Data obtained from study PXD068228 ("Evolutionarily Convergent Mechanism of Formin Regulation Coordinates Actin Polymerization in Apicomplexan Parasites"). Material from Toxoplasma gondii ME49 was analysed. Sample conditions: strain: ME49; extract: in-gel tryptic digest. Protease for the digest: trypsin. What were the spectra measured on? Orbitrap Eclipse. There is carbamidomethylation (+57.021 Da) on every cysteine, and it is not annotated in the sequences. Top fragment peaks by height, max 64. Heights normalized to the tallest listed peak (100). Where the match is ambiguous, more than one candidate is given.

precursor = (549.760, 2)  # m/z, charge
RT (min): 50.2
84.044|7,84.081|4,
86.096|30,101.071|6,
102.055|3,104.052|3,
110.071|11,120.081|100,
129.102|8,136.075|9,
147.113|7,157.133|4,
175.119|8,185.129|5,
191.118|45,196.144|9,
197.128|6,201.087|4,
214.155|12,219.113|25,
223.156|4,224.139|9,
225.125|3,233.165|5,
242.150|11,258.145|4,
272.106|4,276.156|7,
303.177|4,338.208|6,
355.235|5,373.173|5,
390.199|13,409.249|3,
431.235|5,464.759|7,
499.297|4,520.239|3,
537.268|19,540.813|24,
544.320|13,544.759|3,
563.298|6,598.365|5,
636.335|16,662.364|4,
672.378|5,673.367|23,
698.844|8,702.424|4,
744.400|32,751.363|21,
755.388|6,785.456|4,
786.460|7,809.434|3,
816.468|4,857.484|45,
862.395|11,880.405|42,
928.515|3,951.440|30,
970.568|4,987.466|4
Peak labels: imm(F) at 120.081; a2 at 191.118; y7 at 880.405; y8 at 951.440; b2 at 219.113; y6 at 751.363; y4 at 537.268; y5 at 636.335; y3 at 390.199; y7-H2O at 862.395; y1-H2O at 129.102; y2 at 276.156; imm(E-H2O) at 84.044; y1 at 147.113; y3-NH3 at 373.173; imm(K-NH3) at 84.081; int(AE) at 201.087; y2-H2O at 258.145; y4-NH3 at 520.239; imm(E) at 102.055
Peptide call: FAEDVFNEK
Confidence in the match: 99%
Formula: C50H71N11O17
Share of listed intensity explained: 49%
Backbone bonds with an ion: 8 of 8
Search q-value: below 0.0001
Source protein: Rab18/RabC-family small GTPase (TGME49_313190, A0A125YME8)
Position in protein: 34-42
Residues the ladder does not order: none
Apparently also in the isolation window: QLLAELQQR (2+), giving y1 at 175.119; b2 at 242.150; y2 at 303.177; b3 at 355.235; y3 at 431.235; y4 at 544.320; y5 at 673.367; y6 at 744.400; y7 at 857.484; y8 at 970.568